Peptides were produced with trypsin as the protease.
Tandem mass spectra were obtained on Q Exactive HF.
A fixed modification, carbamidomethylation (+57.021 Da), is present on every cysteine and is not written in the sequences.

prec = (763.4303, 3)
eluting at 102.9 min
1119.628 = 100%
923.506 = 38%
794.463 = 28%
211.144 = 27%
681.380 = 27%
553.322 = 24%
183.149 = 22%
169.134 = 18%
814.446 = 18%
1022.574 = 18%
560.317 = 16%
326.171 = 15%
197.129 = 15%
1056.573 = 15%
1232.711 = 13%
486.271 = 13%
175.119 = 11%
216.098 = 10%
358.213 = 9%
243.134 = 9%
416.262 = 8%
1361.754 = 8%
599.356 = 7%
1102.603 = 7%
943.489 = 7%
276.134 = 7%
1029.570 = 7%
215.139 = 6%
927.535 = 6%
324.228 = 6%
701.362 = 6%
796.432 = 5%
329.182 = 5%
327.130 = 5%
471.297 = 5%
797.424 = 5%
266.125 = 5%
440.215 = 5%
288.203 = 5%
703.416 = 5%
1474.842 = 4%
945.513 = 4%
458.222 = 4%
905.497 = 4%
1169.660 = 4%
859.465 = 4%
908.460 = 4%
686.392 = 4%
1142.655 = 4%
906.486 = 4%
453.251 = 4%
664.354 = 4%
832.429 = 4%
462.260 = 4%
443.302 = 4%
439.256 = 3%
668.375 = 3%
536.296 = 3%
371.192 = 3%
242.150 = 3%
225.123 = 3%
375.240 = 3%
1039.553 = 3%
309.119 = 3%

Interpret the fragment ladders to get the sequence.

The precursor m/z of 763.4303 at charge 3+ translates to a neutral mass of 2287.269 Da.

The y series goes from the C-terminus, and its starting value is water plus a proton (19.018):
y1 175.119: +156.101 = R
y2 288.203: +113.084 = L/I
y3 416.262: +128.059 = Q
y4 553.322: +137.060 = H
y5 681.380: +128.058 = Q
y6 794.463: +113.083 = L/I
y7 923.506: +129.043 = E
y8 1022.574: +99.068 = V
y9 1119.628: +97.054 = P
y10 1232.711: +113.083 = L/I
y11 1361.754: +129.043 = E
y12 1474.842: +113.088 = L/I
Delta mass, final y ion to intact peptide (MH+): 813.43 = a gap that this step does not resolve

The b ladder begins at 1.007 (a proton) and is read from the N-terminus:
b2 211.144: +210.137 = a mass that would fit L/I + P
b3 324.228: +113.084 = L/I
b4 471.297: +147.069 = F
b5 599.356: +128.059 = Q
b6 686.392: +87.036 = S
b7 814.446: +128.054 = Q
b8 927.535: +113.089 = L/I
b9 1056.573: +129.038 = E
b10 1169.660: +113.087 = L/I

Partial sequence: [gap 210.137]LFQSQLELPVELQHQLR. L is written for L/I.

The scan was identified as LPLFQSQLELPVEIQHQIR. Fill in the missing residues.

LP weighs 210.137, for the gap of 210.137.
The peptide's calculated mass is 2287.269 Da.

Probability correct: 98%
Fragment assignments:
y1	175.119
y2	288.203
y3	416.262
y4	553.322
y5	681.380
y6	794.463
y7	923.506
y7(2+)	462.260
y8	1022.574
y9	1119.628
y9(2+)	560.317
y10	1232.711
y11	1361.754
y12	1474.842
b2	211.144
b3	324.228
b4	471.297
b5	599.356
b6	686.392
b7	814.446
b8	927.535
b9	1056.573
b10	1169.660
y4-17	536.296
y5-17	664.354
y7-18	905.497
y7-17	906.486
y7-18(2+)	453.251
y9-17	1102.603
b6-18	668.375
b7-18	796.432
b7-17	797.424
a2	183.149
a4	443.302
int(PV-28)	169.134
int(PV)	197.129
int(LE-28)	215.139
int(QS)	216.098
int(LE-18)	225.123
int(QL)	242.150
int(LE)	243.134
int(QH)	266.125
int(FQ)	276.134
int(PVE)	326.171
int(SQL)	329.182
int(PLF)	358.213
int(QLE)	371.192
int(ELPV)	439.256
int(SQLE)	458.222
int(PLFQ)	486.271
int(PLFQSQ)	701.362